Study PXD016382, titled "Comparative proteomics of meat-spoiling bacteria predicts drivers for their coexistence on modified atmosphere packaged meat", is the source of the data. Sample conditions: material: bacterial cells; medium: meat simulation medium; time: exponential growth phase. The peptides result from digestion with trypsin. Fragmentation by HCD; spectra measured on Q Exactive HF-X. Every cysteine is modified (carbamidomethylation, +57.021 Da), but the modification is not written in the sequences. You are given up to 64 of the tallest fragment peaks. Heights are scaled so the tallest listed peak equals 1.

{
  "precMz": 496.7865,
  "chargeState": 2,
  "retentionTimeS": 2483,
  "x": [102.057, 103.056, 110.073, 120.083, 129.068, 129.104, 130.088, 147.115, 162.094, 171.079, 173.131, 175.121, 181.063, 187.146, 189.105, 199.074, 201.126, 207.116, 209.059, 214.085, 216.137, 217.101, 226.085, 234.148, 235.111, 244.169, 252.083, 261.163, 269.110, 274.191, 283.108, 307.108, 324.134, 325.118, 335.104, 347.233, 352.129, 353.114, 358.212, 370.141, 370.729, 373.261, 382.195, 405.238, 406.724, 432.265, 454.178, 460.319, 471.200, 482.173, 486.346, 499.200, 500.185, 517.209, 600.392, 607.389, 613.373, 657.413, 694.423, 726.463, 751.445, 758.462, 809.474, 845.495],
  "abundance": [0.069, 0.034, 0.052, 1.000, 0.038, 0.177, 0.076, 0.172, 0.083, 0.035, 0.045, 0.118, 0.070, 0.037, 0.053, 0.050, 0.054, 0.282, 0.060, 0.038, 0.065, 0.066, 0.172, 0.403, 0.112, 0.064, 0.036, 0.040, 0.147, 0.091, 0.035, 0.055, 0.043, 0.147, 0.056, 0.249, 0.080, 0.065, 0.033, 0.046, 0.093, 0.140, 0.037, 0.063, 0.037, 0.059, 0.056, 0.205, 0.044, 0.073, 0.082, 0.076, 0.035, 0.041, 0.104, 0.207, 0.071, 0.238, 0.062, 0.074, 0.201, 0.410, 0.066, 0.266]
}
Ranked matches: {"FSTGNLVVR": "99%"}
Precursor mass error: +13.5 ppm; Bonds covered: 8 of 8; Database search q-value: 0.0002
Peak assignments: 120.083 -> imm(F), 175.121 -> y(1), 207.116 -> a(2), 217.101 -> b(2)-H2O, 235.111 -> b(2), 274.191 -> y(2), 370.729 -> y(7)-H2O(2+), 373.261 -> y(3), 486.346 -> y(4), 600.392 -> y(5), 657.413 -> y(6), 758.462 -> y(7), 845.495 -> y(8)
Probable co-eluting peptide: ENGSFLLSK (2+), giving 147.115 -> y(1), 234.148 -> y(2), 347.233 -> y(3), 460.319 -> y(4), 607.389 -> y(5), 694.423 -> y(6), 751.445 -> y(7)